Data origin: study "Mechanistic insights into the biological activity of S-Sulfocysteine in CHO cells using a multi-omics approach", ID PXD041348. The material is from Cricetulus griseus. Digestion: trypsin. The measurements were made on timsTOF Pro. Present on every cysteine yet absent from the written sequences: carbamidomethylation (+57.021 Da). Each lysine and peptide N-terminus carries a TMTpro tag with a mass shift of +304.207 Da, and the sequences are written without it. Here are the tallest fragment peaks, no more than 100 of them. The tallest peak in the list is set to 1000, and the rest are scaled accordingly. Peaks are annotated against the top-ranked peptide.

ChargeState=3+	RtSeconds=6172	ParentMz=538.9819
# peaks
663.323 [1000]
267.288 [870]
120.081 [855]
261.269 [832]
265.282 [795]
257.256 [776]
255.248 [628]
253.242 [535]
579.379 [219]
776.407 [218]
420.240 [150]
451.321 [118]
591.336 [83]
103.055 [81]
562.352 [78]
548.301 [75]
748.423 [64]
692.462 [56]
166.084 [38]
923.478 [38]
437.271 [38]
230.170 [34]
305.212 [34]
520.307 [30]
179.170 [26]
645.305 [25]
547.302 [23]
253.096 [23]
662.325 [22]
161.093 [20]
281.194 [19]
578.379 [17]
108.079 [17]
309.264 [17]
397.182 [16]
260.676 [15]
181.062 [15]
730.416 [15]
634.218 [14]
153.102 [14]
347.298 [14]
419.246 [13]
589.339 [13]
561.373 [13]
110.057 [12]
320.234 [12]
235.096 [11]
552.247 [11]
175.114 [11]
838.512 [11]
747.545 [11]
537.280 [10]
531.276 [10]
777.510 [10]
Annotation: 120.081 -> imm. F | 305.212 -> intact tag | 420.240 -> b1+ | 451.321 -> y1+ | 520.307 -> a2+ | 531.276 -> b2-NH3+ | 548.301 -> b2+ | 562.352 -> y2-NH3+ | 579.379 -> y2+ | 589.339 -> y7-H2O++ | 645.305 -> b3-H2O+ | 663.323 -> b3+ | 692.462 -> y3+ | 776.407 -> b4+ | 923.478 -> b5+
Hits:
#1 DQDIFIQK: 0.99
Theoretical neutral mass: 1613.9274 Da
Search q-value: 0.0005
From protein: Biliverdin reductase A (Blvra, A0A8C2QCP6)
Residues: 253-260
Protein's organism: Cricetulus griseus
Precursor neutral mass: 1613.924 Da